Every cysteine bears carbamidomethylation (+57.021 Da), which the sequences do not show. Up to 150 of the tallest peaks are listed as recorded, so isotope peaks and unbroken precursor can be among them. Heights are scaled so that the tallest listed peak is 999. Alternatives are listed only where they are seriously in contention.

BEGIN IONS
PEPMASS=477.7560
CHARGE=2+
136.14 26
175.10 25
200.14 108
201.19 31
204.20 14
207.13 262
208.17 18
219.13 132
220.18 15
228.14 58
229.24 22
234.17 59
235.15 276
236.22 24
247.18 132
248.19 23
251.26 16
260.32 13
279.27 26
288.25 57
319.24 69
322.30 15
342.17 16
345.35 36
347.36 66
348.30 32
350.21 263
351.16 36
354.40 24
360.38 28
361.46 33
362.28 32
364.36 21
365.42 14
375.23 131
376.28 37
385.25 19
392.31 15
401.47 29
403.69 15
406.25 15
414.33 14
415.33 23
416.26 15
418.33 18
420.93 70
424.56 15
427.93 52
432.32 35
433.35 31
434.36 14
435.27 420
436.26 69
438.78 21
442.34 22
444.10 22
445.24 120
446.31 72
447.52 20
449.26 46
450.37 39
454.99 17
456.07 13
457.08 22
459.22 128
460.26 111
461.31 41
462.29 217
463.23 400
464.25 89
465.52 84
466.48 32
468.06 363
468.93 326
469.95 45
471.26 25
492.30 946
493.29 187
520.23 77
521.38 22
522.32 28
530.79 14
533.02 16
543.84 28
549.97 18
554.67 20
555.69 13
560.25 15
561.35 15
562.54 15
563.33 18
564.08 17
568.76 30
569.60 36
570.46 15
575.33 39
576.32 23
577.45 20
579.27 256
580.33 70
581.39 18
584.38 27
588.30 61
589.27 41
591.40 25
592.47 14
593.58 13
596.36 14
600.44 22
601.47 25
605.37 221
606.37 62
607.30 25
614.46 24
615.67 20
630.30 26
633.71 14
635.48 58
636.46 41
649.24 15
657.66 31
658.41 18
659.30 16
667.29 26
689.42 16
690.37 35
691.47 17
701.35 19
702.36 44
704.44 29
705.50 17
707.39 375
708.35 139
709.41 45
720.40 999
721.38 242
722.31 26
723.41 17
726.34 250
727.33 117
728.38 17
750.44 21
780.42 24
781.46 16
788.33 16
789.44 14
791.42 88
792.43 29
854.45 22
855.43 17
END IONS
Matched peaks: 175.10 is y1; 288.25 is y2; 435.27 is y3; 492.30 is y4; 605.37 is y5; 720.40 is y6; 791.42 is y7; 235.15 is b2; 350.21 is b3; 463.23 is b4; 520.23 is b5; 667.29 is b6; 780.42 is b7; 702.36 is y6-H2O; 445.24 is b4-H2O; 207.13 is a2; 351.16 is b3 13C; 436.26 is y3 13C; 464.25 is b4 13C; 493.29 is y4 13C; 521.38 is b5 13C; 606.37 is y5 13C; 721.38 is y6 13C; 792.43 is y7 13C
Rank 1: YADIGFLR
Certainty: 99%
Modifications: none
Molecular formula: C45H67N11O12
Calculated monoisotopic mass: 953.4971 Da
Intensity explained: 46%
Bond coverage: 7 of 7
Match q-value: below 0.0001
Precursor neutral mass: 953.497 Da
Order not fixed by the main ion series: none

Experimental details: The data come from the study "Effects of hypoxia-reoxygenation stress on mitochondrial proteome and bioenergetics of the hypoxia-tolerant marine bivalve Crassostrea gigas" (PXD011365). In terms of species, the sample is from Magallana gigas. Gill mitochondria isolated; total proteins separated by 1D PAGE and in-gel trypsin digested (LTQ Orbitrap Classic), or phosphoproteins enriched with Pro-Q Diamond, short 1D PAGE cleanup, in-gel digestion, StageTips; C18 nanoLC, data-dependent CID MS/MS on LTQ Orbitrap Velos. Recorded for this sample: material: gill mitochondria; extract: phosphoprotein-enriched mitochondrial proteins. Digestion was done with trypsin. Fragment m/z values are accurate only to about 0.5.